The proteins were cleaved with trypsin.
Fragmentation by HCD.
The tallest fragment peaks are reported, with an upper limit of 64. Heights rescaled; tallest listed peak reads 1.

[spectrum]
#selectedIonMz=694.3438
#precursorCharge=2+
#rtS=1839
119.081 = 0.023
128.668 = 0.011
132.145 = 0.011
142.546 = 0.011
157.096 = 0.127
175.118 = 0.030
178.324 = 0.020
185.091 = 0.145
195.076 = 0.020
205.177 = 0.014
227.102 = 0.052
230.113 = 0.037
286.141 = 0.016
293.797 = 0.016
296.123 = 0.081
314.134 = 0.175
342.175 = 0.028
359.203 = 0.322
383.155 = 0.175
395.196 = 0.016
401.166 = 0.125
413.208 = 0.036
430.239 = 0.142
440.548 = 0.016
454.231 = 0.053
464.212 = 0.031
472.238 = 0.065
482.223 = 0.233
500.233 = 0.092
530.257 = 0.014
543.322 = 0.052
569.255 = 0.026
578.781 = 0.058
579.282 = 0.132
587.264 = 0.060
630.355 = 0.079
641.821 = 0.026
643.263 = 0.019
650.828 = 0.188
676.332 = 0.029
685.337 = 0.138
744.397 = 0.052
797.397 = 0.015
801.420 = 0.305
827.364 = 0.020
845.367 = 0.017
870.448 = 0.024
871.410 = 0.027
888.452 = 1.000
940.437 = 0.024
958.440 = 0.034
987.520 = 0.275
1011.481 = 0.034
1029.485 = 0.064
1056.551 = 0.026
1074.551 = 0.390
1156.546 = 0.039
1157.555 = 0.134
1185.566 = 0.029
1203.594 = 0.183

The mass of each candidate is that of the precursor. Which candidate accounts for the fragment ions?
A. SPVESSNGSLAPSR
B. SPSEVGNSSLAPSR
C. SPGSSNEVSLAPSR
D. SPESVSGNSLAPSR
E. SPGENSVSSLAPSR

D fits best. Matched ions (b and y): 16 for A, 15 for B, 11 for C, 20 for D and 11 for E.

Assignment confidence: confident, 99%
Explained peaks: 175.118 = y1 | 359.203 = y3 | 430.239 = y4 | 543.322 = y5 | 630.355 = y6 | 744.397 = y7 | 801.420 = y8 | 888.452 = y9 | 987.520 = y10 | 1074.551 = y11 | 1203.594 = y12 | 650.828 = y13^2 | 185.091 = b2 | 314.134 = b3 | 401.166 = b4 | 500.233 = b5 | 587.264 = b6 | 845.367 = b9 | 958.440 = b10 | 1029.485 = b11 | 342.175 = y3-NH3 | 413.208 = y4-NH3 | 870.448 = y9-H2O | 641.821 = y13-H2O^2 | 296.123 = b3-H2O | 383.155 = b4-H2O | 482.223 = b5-H2O | 569.255 = b6-H2O | 940.437 = b10-H2O | 1011.481 = b11-H2O | 157.096 = a2 | 286.141 = a3 | 472.238 = a5 | 685.337 = p-H2O^2 | 227.102 = internal PE